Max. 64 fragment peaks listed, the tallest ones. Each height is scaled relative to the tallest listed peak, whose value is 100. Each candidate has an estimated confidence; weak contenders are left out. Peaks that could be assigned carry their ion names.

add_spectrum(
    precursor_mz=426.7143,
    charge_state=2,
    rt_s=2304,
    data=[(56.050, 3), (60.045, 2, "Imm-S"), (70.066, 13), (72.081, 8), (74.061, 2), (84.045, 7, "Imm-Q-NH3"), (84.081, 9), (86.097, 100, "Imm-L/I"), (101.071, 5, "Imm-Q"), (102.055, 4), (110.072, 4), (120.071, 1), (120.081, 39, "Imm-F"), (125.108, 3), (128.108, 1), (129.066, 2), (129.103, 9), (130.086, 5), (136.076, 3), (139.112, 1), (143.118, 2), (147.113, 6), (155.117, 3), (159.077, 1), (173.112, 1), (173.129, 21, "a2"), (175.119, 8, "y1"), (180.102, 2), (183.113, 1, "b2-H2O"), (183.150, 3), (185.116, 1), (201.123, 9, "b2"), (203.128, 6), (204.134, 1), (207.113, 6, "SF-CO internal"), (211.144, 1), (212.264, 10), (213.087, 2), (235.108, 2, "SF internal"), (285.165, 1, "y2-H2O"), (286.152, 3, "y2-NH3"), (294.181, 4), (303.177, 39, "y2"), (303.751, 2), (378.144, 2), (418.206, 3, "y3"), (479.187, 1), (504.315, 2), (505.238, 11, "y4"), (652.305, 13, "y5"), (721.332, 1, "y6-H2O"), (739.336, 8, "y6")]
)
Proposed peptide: LSFSDQR (0.99)
Mods: none | Monoisotopic mass: 851.4137 Da | Matched intensity: 70% | Cleavages seen: 6 of 6

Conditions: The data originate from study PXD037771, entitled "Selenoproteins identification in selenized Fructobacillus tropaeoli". Sampled organism(s): Fructobacillus tropaeoli. Sample details: strain: CRL 2034; material: cell-free extract; medium: MRSf; time: 24 h growth; extract: size-exclusion chromatography selenium peak fraction, trypsin digest. Digest: trypsin. Instrument and fragmentation method: Q Exactive HF, HCD.